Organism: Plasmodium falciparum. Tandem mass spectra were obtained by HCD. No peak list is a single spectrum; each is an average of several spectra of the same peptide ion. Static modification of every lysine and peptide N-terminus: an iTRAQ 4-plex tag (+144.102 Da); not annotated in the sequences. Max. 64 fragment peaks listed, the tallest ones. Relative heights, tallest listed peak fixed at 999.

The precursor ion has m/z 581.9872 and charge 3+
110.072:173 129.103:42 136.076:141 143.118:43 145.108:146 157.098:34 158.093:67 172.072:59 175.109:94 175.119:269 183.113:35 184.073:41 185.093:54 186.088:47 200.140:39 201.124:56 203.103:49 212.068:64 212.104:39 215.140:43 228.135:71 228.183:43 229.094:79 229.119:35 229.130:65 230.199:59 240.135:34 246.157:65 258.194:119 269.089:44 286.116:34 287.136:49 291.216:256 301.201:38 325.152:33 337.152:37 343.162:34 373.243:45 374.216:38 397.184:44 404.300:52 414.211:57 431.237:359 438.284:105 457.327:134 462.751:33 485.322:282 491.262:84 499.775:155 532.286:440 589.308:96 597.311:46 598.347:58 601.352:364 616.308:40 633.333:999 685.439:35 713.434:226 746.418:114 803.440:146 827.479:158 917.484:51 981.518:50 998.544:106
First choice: LNIDINNGLTTGQAR - confident
Modified residues: only the fixed ones; Formula: C70[13C]3H126N23[15N]O25; Bond coverage: 12 of 14
Fragment assignments: 633.33 y6 | 532.29 y5 | 431.24 y4 | 485.32 b3 | 175.12 y1 | 713.43 b5 | 827.48 b6 | 145.11 tag ion | 803.44 y8 | 457.33 a3 | 258.19 b1 | 746.42 y7 | 998.54 b8 | 175.11 internal-TT-CO | 229.09 internal-NN | 228.14 internal-NI | 158.09 y1-NH3 | 246.16 y2 | 229.13 y2-NH3 | 172.07 internal-NG | 230.20 a1 | 414.21 y4-NH3 | 201.12 internal-ID-CO | 185.09 internal-TT-H2O | 917.48 y9 | 981.52 b8-NH3 | 203.10 internal-TT | 287.14 internal-TGQ | 186.09 internal-GQ | 215.14 internal-LT | 616.31 y6-NH3 | 200.14 internal-NI-CO | 374.22 y3 | 685.44 a5 | 229.12 internal-ID | 343.16 internal-NID | 286.12 internal-NNG